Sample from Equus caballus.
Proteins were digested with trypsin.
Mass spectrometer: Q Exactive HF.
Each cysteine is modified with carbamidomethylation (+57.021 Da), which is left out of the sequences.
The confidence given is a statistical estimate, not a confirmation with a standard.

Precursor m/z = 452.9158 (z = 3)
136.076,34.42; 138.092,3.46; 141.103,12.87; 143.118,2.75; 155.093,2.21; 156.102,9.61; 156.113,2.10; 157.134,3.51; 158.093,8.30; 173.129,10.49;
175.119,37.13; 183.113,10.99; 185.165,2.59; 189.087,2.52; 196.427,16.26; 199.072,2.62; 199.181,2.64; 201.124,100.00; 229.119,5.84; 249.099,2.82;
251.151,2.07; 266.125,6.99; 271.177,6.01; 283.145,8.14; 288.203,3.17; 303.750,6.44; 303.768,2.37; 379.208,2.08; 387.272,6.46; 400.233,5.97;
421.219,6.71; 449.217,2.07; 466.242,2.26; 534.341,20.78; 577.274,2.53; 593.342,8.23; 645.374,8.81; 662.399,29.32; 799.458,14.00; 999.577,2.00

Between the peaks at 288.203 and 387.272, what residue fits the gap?
The match is valine (V): gap 99.069, residue mass 99.068.

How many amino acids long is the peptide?
11 amino acid residues.

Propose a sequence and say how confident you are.
DLESLHQFVLR
Est. probability: 0.99
Not ruled out: none in contention

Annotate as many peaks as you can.
201.124 a2, 175.119 y1, 662.399 y5, 534.341 y4, 799.458 y6, 645.374 y5-NH3, 158.093 y1-NH3, 266.125 HQ internal, 387.272 y3, 271.177 y2-NH3, 400.233 y6²⁺, 229.119 b2, 288.203 y2, 466.242 SLHQ internal, 379.208 LHQ internal, 251.151 LH internal, 999.577 y8

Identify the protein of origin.
Thioredoxin domain-containing protein 5 (TXNDC5, F7CZH3), residues 422 to 432.

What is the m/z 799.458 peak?
Identity of m/z 799.458: y6 - the last 6 residues (HQFVLR), charge 1+.

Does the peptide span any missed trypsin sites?
None.

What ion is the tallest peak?
That's a2 at m/z 201.124, in other words the first 2 residues (DL), charge 1+, minus CO.